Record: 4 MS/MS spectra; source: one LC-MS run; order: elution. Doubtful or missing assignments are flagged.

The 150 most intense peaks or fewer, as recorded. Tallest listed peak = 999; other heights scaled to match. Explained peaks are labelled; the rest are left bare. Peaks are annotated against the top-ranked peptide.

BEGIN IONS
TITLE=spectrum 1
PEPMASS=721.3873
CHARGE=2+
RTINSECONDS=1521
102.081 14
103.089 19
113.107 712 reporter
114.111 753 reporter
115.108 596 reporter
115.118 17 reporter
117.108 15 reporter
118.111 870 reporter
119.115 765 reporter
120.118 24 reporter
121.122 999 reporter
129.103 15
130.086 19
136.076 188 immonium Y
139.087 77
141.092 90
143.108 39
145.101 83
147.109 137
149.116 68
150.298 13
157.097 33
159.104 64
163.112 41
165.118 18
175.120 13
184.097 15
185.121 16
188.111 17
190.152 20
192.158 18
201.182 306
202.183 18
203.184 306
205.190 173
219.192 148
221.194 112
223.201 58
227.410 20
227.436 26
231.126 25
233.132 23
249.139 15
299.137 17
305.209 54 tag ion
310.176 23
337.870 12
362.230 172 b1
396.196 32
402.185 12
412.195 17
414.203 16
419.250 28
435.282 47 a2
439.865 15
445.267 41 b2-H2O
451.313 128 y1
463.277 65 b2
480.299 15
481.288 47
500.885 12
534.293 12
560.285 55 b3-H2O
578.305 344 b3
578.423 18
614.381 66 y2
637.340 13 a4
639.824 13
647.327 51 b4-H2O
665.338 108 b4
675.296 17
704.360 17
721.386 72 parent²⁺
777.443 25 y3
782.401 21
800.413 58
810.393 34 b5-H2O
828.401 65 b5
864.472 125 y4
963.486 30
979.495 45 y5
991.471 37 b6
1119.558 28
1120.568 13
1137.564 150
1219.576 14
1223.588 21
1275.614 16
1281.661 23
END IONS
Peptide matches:
1. [iTRAQ8plex]-GTN[Deamidated]SYYK[iTRAQ8plex]: secure

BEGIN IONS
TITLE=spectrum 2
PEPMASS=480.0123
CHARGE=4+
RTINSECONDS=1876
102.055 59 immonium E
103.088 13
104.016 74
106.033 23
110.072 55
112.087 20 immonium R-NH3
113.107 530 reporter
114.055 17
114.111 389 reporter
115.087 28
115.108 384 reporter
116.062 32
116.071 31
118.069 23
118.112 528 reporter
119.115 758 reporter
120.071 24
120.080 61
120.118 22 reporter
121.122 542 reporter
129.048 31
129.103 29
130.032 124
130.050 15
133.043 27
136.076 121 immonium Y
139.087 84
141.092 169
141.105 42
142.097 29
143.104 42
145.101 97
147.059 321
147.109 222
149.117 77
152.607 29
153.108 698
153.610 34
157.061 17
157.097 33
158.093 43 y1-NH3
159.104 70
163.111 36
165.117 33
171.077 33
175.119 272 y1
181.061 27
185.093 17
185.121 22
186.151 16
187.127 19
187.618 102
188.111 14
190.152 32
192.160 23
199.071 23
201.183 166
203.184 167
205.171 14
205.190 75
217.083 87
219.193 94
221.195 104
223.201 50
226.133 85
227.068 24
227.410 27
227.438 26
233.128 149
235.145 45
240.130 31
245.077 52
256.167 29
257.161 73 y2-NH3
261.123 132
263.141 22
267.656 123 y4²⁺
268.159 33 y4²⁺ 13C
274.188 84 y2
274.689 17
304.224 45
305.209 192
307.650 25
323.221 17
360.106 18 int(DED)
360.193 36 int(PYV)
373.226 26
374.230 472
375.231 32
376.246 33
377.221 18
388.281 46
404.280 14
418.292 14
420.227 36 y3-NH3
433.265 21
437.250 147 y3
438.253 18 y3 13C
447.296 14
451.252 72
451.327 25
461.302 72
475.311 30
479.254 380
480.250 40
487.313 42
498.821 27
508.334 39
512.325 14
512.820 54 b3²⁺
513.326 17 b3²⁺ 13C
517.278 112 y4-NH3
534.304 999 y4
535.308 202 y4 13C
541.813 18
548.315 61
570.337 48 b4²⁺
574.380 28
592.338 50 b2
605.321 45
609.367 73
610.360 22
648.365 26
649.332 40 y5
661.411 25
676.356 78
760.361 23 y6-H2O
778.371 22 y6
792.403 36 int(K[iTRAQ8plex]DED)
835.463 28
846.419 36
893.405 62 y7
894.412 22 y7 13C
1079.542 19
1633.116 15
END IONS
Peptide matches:
1. [iTRAQ8plex]-C[Propionamide]LK[iTRAQ8plex]DEDPYVR: favoured

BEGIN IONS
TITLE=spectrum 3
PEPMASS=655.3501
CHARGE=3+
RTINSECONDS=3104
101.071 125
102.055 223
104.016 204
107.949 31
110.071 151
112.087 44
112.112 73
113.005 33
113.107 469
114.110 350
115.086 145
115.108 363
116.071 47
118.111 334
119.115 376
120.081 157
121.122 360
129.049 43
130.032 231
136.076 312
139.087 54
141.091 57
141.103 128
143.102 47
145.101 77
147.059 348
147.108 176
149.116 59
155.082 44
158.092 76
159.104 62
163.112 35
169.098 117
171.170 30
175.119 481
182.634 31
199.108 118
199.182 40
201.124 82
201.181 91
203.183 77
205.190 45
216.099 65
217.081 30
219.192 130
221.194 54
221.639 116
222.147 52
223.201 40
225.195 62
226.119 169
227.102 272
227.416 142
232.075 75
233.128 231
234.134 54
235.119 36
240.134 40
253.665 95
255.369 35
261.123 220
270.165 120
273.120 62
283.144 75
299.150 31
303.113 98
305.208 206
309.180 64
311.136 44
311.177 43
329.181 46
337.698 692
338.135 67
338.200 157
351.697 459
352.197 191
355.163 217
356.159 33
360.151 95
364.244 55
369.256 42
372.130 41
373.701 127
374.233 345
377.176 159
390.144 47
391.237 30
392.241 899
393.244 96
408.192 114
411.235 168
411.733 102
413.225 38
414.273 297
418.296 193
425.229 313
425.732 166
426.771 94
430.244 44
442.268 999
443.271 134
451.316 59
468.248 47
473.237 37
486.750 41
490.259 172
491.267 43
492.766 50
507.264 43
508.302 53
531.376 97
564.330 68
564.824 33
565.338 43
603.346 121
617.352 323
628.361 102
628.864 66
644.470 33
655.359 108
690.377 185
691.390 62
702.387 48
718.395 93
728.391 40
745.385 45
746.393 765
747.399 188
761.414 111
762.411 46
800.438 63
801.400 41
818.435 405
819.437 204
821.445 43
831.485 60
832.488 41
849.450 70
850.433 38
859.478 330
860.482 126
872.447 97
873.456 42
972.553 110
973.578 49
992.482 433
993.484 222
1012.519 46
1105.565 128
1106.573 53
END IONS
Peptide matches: no peptide assigned

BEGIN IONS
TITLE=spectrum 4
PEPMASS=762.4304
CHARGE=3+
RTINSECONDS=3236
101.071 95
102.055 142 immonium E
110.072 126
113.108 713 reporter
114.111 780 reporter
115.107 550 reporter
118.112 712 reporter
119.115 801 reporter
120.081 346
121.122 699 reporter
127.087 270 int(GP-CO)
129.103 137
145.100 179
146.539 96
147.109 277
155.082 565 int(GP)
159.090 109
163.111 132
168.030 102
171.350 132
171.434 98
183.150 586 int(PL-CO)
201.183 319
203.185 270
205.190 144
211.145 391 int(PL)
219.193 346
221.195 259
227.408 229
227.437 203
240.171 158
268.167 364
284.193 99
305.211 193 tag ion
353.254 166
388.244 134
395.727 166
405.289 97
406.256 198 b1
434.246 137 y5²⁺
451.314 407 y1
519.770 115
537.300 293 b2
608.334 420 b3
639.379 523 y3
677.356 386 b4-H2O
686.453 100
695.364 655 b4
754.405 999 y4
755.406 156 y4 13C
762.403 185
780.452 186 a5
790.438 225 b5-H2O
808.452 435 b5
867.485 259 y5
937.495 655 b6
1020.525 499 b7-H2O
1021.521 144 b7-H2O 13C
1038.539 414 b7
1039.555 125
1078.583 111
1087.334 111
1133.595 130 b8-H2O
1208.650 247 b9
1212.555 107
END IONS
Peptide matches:
1. [iTRAQ8plex]-TMASLETIGPLIN[Deamidated]GMK[iTRAQ8plex]: probable

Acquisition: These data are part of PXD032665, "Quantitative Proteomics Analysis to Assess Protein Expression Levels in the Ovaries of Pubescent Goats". Sample organism: Capra hircus. Sample conditions: strain: Anhui white goat; material: ovary; itraq mix: prepubertal and pubertal ovaries. The enzyme used for digestion was trypsin. Instrument for these spectra: Q Exactive HF.